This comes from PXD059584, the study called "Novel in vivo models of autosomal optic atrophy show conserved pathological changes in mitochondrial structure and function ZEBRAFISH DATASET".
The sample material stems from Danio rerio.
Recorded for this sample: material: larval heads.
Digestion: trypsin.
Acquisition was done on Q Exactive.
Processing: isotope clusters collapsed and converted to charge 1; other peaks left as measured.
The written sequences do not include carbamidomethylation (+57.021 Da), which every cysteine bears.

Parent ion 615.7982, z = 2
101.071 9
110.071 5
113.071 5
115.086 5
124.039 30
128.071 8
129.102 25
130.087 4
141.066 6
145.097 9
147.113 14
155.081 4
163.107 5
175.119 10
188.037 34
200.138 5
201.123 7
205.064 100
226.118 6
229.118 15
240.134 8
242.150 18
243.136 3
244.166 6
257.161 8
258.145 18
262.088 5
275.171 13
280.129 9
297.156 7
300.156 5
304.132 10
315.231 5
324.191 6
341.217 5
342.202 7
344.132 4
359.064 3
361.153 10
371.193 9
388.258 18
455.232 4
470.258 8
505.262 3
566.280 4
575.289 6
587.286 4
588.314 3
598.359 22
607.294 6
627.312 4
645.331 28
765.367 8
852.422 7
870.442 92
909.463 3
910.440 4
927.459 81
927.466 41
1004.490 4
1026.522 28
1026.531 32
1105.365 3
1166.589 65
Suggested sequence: GM(+15.99)VGPQGP(+15.99)RGDK
P(correct): 70%
Competing matches: something else (confidence 30%)
Labelled peaks: {"101.071": "imm(Q)", "129.102": "y(1)-18", "130.087": "y(1)-17", "141.066": "b(2)-64", "147.113": "y(1)", "205.064": "b(2)", "240.134": "b(3)-64", "297.156": "b(4)-64", "304.132": "b(3)", "361.153": "b(4)", "455.232": "y(9)-18(2+)", "505.262": "y(10)-17(2+)", "587.286": "y(11)(2+)", "588.314": "y(5)", "645.331": "y(6)", "870.442": "y(8)", "910.440": "y(9)-17", "927.466": "y(9)", "1026.531": "y(10)"}